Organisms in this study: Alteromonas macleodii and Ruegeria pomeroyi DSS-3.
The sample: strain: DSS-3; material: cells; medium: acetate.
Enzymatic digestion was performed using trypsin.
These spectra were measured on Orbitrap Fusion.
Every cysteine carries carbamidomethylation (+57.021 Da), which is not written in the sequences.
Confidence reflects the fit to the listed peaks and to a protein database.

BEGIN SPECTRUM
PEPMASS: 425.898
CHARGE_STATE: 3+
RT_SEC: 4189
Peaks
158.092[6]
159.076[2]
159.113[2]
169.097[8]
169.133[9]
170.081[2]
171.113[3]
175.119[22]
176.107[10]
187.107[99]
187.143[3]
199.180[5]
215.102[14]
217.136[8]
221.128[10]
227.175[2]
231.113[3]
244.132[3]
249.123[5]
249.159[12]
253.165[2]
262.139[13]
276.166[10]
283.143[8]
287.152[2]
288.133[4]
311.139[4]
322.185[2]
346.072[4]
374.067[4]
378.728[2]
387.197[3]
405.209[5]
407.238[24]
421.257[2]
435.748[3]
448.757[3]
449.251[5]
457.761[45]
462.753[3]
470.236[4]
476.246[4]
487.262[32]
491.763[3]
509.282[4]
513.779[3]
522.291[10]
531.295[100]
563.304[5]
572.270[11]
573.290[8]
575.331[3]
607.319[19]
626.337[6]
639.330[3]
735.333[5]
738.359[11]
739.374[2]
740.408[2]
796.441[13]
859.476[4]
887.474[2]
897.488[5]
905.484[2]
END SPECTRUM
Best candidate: DVFTGLRPGSAR [0.99]
Monoisotopic mass: 1274.6731 Da | Explained intensity: 66% | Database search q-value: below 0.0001 | Protein match: PAN domain protein (SPO0133, Q5LWT4) | Taxon: Ruegeria pomeroyi | Precursor neutral mass: 1274.672 Da | Stretches of unproven order: D1-V2, P8-A11
Identified fragments: y(1)-NH3 = 158.092; int(TG) = 159.076; int(GL) = 171.113; y(1) = 175.119; a(2) = 187.107; b(2) = 215.102; int(FT-CO) = 221.128; int(FT-H2O) = 231.113; y(5)++ = 244.132; int(FT) = 249.123; y(6)++ = 322.185; y(7)++ = 378.728; y(8)++ = 407.238; y(9)-H2O++ = 448.757; y(9)-NH3++ = 449.251; y(9)++ = 457.761; y(5)-NH3 = 470.236; y(5) = 487.262; y(10)-H2O++ = 522.291; y(10)++ = 531.295; y(6)-NH3 = 626.337; y(8)-NH3 = 796.441; y(9)-NH3 = 897.488